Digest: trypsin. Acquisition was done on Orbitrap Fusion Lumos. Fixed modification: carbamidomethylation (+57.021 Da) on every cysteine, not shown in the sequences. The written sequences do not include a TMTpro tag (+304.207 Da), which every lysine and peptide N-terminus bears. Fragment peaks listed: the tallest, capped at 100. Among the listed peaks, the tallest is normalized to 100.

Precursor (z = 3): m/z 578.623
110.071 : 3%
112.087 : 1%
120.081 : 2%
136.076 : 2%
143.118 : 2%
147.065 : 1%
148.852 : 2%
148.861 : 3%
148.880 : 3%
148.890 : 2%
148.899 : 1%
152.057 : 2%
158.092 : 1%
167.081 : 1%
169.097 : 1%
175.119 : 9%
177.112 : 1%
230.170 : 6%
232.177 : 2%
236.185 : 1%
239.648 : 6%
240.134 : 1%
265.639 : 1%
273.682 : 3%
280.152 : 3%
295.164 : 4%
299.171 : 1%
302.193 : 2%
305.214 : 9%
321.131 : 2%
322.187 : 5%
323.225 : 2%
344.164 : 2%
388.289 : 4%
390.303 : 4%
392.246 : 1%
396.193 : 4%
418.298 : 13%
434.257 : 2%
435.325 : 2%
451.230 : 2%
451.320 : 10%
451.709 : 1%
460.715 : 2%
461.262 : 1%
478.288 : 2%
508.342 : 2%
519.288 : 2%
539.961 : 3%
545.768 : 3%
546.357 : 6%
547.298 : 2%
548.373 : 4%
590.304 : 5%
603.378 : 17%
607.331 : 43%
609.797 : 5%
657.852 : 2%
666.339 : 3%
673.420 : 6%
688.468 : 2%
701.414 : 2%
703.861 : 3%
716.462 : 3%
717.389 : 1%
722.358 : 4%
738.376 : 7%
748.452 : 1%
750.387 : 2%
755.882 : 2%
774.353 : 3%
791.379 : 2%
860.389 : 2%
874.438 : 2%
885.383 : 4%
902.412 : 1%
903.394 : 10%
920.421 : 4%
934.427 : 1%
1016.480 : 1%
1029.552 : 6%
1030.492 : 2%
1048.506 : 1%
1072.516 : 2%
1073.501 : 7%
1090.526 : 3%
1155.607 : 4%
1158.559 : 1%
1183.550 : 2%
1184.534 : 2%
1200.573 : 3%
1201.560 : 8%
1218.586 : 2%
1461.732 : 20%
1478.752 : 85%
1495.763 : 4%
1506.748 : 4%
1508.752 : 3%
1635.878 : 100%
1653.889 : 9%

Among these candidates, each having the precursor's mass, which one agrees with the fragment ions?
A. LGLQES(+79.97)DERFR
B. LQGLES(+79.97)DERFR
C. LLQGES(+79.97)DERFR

Result: B, LQGLES(+79.97)DERFR.

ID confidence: 99%
Ions assigned: 607.33 [y(4)], 603.38 [b(3)], 418.30 [b(1)], 175.12 [y(1)], 305.21 [intact tag], 1029.55 [b(7)-H3PO4], 239.65 [y(3)^2], 546.36 [b(2)], 322.19 [y(2)], 609.80 [y(10)-H3PO4^2], 590.30 [y(4)-NH3], 722.36 [y(5)], 295.16 [y(4)-H2O^2], 390.30 [a(1)], 920.42 [y(7)-H3PO4], 396.19 [y(6)-H3PO4^2], 716.46 [b(4)], 545.77 [y(9)-H3PO4^2], 1090.53 [y(9)-H3PO4], 791.38 [y(6)-H3PO4], 1218.59 [y(10)-H3PO4], 120.08 [imm F], 688.47 [a(4)], 478.29 [y(3)], 460.72 [y(7)-H3PO4^2], 657.85 [b(9)-H3PO4^2], 461.26 [y(3)-NH3], 112.09 [imm R-NH3], 158.09 [y(1)-NH3], 299.17 [internal QGL]